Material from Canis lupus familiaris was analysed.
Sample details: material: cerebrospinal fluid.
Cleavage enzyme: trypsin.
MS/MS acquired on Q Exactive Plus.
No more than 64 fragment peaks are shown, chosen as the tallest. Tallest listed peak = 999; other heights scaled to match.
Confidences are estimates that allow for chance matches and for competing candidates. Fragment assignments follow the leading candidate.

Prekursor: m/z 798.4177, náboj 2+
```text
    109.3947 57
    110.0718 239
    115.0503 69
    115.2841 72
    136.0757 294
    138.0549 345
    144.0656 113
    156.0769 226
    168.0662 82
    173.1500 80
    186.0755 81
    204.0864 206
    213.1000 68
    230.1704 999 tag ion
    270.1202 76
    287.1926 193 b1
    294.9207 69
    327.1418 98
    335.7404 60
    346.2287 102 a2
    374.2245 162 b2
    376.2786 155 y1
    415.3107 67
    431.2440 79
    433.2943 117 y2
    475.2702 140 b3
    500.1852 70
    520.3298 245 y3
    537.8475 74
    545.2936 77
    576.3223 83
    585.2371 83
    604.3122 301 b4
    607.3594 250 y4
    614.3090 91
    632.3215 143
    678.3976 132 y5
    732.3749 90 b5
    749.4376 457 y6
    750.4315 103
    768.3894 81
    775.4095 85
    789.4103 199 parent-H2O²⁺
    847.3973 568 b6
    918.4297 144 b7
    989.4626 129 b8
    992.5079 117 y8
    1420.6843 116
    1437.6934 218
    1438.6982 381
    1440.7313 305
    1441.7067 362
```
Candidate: [+229.1629]-GSTEQDAASSGK[+229.1629] (high, 99%)
Formula: C59[13C]8H112N16[15N]2O26 | Source protein: Amyloid beta precursor like protein 1 (APLP1, A0A8P0SC03) | Observed mass: 1594.821 Da